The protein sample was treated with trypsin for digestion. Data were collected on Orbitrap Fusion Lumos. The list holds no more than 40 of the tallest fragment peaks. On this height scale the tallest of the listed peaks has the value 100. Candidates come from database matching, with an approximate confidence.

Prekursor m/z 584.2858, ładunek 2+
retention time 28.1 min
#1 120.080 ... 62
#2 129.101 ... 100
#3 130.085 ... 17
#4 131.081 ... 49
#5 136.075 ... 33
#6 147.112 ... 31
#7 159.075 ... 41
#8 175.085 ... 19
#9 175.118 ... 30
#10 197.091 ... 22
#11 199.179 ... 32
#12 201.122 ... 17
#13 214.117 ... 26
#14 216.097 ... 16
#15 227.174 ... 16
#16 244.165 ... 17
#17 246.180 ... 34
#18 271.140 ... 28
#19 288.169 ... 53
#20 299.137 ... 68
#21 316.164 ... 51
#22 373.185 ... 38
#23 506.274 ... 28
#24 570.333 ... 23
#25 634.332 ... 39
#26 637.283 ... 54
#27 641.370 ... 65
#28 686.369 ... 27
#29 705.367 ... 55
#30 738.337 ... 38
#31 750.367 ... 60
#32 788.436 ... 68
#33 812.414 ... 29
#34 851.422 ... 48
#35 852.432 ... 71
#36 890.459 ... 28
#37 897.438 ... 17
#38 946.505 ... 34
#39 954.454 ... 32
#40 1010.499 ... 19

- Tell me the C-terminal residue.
  K (lysine).

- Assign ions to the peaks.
  120.080 (imm. F), 129.101 (y1-H2O), 130.085 (y1-NH3), 147.112 (y1), 197.091 (b2-NH3), 214.117 (b2), 246.180 (y2), 271.140 (b3), 637.283 (y5), 686.369 (y6-CH4SO), 750.367 (y6), 890.459 (y8-CH4SO), 897.438 (y7), 954.454 (y8)

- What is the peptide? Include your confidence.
  VNGFIM[+15.9949]EDVK [confident, 99%]
Likely interfering peptide: SAGTFAQLM[+15.9949]AR/2 at m/z 584.79, with 159.075 (b2), 175.118 (y1), 216.097 (b3), 506.274 (y4), 634.332 (y5), 705.367 (y6), 852.432 (y7), 1010.499 (y9)